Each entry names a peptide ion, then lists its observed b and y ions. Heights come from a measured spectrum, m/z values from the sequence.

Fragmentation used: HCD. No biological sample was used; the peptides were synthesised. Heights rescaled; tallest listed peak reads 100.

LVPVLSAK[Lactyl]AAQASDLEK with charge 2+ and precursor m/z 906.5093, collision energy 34
    147.113, 15 = y(1)
    213.160, 15 = b(2)
    276.155, 8 = y(2)
    310.213, 62 = b(3)
    389.239, 14 = y(3)
    409.281, 6 = b(4)
    504.266, 14 = y(4)
    522.365, 4 = b(5)
    566.796, 2 = y(10)²⁺
    591.298, 29 = y(5)
    602.314, 6 = y(11)²⁺
    609.397, 2 = b(6)
    662.336, 35 = y(6)
    702.372, 3 = y(13)²⁺
    790.394, 37 = y(7)
    800.433, 16 = y(15)²⁺
    861.431, 58 = y(8)
    880.550, 2 = b(8)
    932.468, 74 = y(9)
    1132.584, 51 = y(10)
    1203.622, 43 = y(11)
    1290.654, 100 = y(12)
    1403.738, 64 = y(13)
    1423.779, 2 = b(14)
    1502.806, 7 = y(14)
    1599.859, 22 = y(15)

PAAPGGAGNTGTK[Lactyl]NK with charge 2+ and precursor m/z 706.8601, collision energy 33
    147.113, 8 = y(1)
    169.097, 86 = b(2)
    240.134, 68 = b(3)
    261.156, 7 = y(2)
    337.187, 3 = b(4)
    461.272, 5 = y(3)
    522.267, 3 = b(7)
    562.320, 5 = y(4)
    579.289, 4 = b(8)
    587.297, 96 = y(12)²⁺
    619.341, 15 = y(5)
    622.815, 18 = y(13)²⁺
    720.389, 12 = y(6)
    834.432, 7 = y(7)
    891.453, 21 = y(8)
    962.490, 9 = y(9)
    1019.512, 16 = y(10)
    1076.533, 29 = y(11)
    1173.586, 100 = y(12)
    1244.623, 13 = y(13)
    1315.660, 6 = y(14)

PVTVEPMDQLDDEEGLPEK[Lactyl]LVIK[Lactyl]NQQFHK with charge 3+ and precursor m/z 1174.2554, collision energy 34
    147.113, 7 = y(1)
    197.128, 61 = b(2)
    284.172, 26 = y(2)
    298.176, 75 = b(3)
    397.245, 26 = b(4)
    431.240, 26 = y(3)
    526.287, 66 = b(5)
    557.804, 4 = y(8)²⁺
    559.299, 15 = y(4)
    623.340, 7 = b(6)
    687.357, 17 = y(5)
    754.380, 9 = b(7)
    801.400, 69 = y(6)
    869.407, 12 = b(8)
    876.986, 24 = y(13)²⁺
    997.466, 12 = b(9)
    1001.516, 90 = y(7)
    1110.550, 9 = b(10)
    1114.600, 100 = y(8)
    1213.669, 69 = y(9)
    1225.577, 8 = b(11)
    1326.753, 47 = y(10)
    1340.604, 8 = b(12)
    1469.646, 5 = b(13)
    1526.869, 13 = y(11)
    1655.710, 9 = b(15)
    1655.911, 9 = y(12)
    1752.964, 72 = y(13)
    1768.795, 6 = b(16)
    1923.070, 5 = y(15)

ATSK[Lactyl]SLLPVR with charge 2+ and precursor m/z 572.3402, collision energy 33
    173.092, 11 = b(2)
    175.119, 17 = y(1)
    274.187, 2 = y(2)
    371.240, 65 = y(3)
    442.782, 5 = y(7)²⁺
    460.240, 1 = b(4)
    484.324, 27 = y(4)
    486.298, 3 = y(8)²⁺
    547.272, 1 = b(5)
    597.408, 28 = y(5)
    660.356, 1 = b(6)
    684.440, 100 = y(6)
    884.556, 19 = y(7)
    971.588, 42 = y(8)
    1072.636, 1 = y(9)

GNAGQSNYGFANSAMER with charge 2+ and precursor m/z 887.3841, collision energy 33
    172.072, 17 = b(2)
    175.119, 24 = y(1)
    243.109, 11 = b(3)
    300.130, 7 = b(4)
    304.162, 6 = y(2)
    428.189, 3 = b(5)
    435.202, 9 = y(3)
    506.239, 9 = y(4)
    593.271, 11 = y(5)
    630.277, 2 = y(11)²⁺
    707.314, 17 = y(6)
    778.351, 39 = y(7)
    925.420, 24 = y(8)
    982.441, 100 = y(9)
    1145.504, 44 = y(10)
    1259.547, 32 = y(11)
    1346.579, 58 = y(12)
    1474.638, 5 = y(13)
    1531.659, 7 = y(14)